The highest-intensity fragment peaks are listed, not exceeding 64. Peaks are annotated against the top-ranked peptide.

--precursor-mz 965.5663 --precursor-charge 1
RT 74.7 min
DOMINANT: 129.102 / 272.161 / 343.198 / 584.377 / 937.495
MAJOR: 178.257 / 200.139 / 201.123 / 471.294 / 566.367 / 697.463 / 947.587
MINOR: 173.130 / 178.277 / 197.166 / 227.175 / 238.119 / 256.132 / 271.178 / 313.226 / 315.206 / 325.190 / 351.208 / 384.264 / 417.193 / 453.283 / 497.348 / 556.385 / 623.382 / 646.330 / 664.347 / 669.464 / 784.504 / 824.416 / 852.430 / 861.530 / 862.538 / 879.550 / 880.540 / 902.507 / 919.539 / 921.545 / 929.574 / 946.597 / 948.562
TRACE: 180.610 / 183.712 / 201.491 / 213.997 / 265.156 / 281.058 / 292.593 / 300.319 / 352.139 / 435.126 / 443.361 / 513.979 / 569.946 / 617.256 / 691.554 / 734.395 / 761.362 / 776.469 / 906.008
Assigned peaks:
a2: 173.130
AK internal: 200.139
b2: 201.123
IL internal: 227.175
AAK internal: 271.178
b3: 272.161
AKI internal: 313.226
a4: 315.206
b4-H2O: 325.190
b4: 343.198
IAAK internal: 384.264
b5-H2O: 453.283
b5: 471.294
a6: 556.385
b6-H2O: 566.367
b6: 584.377
y5: 623.382
a7: 669.464
b7: 697.463
b8: 784.504
Possible identities:
- SIAAKILSY: confident, 99%
Mass error: -0.3 ppm | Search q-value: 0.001 | Species: Homo sapiens | Observed mass: 964.559 Da

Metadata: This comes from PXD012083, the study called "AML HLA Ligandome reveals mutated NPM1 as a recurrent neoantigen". Sample from Homo sapiens. Sample conditions: clinical group: acute myeloid leukemia; extract: HLA-bound peptides (immunoprecipitation). The analysis was done without digesting the sample with a protease. Tandem mass spectra were obtained by HCD.